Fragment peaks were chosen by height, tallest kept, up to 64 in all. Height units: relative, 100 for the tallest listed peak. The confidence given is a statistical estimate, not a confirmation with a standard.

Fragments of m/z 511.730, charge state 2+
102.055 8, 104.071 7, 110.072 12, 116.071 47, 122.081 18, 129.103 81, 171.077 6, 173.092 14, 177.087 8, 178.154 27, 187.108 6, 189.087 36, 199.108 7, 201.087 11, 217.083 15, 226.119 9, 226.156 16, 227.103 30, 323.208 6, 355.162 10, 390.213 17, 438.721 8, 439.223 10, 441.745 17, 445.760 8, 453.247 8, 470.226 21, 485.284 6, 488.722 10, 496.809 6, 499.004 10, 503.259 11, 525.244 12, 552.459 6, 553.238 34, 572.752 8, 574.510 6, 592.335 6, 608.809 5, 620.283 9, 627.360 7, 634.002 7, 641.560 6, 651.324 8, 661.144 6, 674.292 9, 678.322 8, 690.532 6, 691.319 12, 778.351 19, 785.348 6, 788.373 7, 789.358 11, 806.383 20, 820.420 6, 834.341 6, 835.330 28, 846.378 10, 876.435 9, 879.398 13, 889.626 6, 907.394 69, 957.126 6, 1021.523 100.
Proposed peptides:
* SEQAHPQEP | 99%
Explained intensity: 38%
Bond coverage: 5 of 8
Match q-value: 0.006
Organism: Homo sapiens
Ions assigned:
  907.394 b8
  116.071 y1
  189.087 a2
  553.238 b5
  227.103 y2-H2O
  470.226 y4
  806.383 y7
  778.351 b7
  217.083 b2
  879.398 a8
  525.244 a5
  110.072 Imm-H
  789.358 y7-NH3
  355.162 y3-H2O
  678.322 y6
  102.055 Imm-E
  788.373 y7-H2O

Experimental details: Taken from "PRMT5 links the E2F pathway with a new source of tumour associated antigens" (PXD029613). Sample organism: Homo sapiens. Sample details: strain: HCT116; material: colon cancer cells. Digestion enzyme: none used. Run on Orbitrap Fusion Lumos.